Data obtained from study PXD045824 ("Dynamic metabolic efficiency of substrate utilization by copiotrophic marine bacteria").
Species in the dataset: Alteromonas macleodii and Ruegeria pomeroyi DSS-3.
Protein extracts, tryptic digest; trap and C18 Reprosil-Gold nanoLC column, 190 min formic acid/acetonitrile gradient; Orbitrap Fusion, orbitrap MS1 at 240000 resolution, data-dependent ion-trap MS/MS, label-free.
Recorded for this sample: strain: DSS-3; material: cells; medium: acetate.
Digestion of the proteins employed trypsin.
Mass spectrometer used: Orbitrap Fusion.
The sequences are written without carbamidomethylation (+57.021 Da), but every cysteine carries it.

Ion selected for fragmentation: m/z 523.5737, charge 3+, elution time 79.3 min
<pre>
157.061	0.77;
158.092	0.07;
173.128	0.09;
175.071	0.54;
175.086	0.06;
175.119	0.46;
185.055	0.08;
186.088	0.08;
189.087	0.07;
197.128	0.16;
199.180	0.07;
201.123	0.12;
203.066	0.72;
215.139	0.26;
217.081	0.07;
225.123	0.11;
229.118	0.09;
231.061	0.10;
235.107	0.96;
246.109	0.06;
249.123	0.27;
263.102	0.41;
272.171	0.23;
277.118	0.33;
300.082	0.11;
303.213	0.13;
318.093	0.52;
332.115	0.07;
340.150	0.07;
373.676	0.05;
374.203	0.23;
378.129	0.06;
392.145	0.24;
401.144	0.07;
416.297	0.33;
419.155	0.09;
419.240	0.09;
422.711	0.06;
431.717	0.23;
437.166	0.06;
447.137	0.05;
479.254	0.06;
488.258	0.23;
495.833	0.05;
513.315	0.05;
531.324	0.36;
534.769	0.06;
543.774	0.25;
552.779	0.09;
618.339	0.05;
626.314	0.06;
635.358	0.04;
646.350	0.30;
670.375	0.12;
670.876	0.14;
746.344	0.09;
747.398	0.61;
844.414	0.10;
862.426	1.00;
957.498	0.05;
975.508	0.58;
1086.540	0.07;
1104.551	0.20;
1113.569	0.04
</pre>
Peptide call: SDDFELDTDDLKR (99%)
Elemental formula: C65H101N17O28
Precursor mass error: -0.6 ppm
Cleavages seen: 11 of 12
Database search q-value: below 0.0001
Organism: Ruegeria pomeroyi
Order taken from the database: S1-D2
Peak assignments: 158.092 -> y1-NH3, 175.071 -> a2, 175.119 -> y1, 185.055 -> b2-H2O, 189.087 -> int. DT-CO, 201.123 -> int. LD-CO, 203.066 -> b2, 217.081 -> int. DT, 229.118 -> int. LD, 231.061 -> int. DD, 235.107 -> int. DF-CO, 249.123 -> int. FE-CO, 263.102 -> int. DF, 277.118 -> int. FE, 300.082 -> b3-H2O, 303.213 -> y2, 318.093 -> b3, 374.203 -> y6 2+, 378.129 -> int. DDF, 392.145 -> int. DFE, 416.297 -> y3, 422.711 -> y7-H2O 2+, 431.717 -> y7 2+, 447.137 -> int. DTDD, 479.254 -> y8-H2O 2+, 488.258 -> y8 2+, 513.315 -> y4-H2O, 531.324 -> y4, 543.774 -> y9-H2O 2+, 552.779 -> y9 2+, 626.314 -> y10 2+, 646.350 -> y5, 747.398 -> y6, 844.414 -> y7-H2O, 862.426 -> y7, 957.498 -> y8-H2O, 975.508 -> y8, 1086.540 -> y9-H2O, 1104.551 -> y9